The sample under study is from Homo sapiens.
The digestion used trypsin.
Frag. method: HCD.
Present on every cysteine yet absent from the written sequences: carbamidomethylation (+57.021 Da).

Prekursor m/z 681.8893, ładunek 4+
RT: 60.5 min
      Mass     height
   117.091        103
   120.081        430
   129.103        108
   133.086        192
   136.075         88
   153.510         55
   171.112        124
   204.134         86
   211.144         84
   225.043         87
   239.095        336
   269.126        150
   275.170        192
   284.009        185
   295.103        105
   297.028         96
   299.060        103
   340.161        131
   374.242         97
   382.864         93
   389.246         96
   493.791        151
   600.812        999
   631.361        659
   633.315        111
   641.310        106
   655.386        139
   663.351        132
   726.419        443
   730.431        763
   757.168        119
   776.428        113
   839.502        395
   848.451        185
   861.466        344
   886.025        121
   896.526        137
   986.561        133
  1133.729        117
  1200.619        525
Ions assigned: Imm-F = 120.081, y1-H2O+ = 129.103, Imm-Y = 136.075, b2+ = 171.112, y2+ = 204.134, internal-PL = 211.144, internal-PGN = 269.126, y3+ = 275.170, internal-PGNA = 340.161, y4+ = 374.242, y12++ = 600.812, y6+ = 631.361, internal-PLPLYA = 655.386, y7+ = 730.431, y16-NH3++ = 776.428, y8+ = 861.466, b9+ = 896.526, y12+ = 1200.619
Leading candidate: VAPLPLYAAIFLVGVPGNAMVAWVAGK (confidence 90%)
Modified residues: none
Theoretical neutral mass: 2723.5237 Da
Error: +1.6 ppm
Cleavages seen: 9 of 26
Species: Homo sapiens
Neutral mass: 2723.528 Da
Order not fixed by the main ion series: V1-A2, P3-A9, I10-V15, P16-A19, A22-W23, G26-K27